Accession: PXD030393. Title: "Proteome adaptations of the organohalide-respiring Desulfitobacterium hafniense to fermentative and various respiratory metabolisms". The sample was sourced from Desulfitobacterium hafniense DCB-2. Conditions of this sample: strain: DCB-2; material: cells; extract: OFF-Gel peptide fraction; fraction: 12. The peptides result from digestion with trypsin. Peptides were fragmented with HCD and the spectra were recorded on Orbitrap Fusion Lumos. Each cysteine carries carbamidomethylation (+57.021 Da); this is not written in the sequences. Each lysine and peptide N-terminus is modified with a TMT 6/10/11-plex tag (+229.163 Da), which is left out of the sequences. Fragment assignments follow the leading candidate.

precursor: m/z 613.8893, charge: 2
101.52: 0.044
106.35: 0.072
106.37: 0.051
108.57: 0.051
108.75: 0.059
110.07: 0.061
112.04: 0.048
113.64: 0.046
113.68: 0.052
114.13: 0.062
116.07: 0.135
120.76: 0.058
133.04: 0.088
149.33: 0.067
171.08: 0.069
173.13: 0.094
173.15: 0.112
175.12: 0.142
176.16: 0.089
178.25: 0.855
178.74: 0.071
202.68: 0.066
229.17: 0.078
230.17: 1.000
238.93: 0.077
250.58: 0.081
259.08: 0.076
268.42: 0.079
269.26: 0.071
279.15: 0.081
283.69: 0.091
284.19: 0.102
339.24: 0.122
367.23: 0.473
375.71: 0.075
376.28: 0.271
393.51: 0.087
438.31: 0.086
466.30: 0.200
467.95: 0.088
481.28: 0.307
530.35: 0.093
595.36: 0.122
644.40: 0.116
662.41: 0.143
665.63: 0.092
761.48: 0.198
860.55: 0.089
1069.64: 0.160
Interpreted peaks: y1 +K (376.28) | y4 +TAN (662.41) | y5 +V (761.48) | y6 +V (860.55) | b1 +H (367.23) | b2 +V (466.30) | y4-H2O (644.40) | a1 (339.24) | a2 (438.31) | immonium H (110.07) | intact tag (230.17)
Possible identities:
  HVVTANK | probable
Formula: C49[13C]8H97N13[15N]2O14
Monoisotopic mass: 1225.7549 Da
Mass error: +7.5 ppm
Explained intensity: 40%
Backbone bonds with an ion: 4 of 6
From protein: Homoserine dehydrogenase (Dhaf_1386, B8G2C4)
Taxon: Desulfitobacterium hafniense
Observed mass: 1225.764 Da
Order not fixed by the main ion series: T4-N6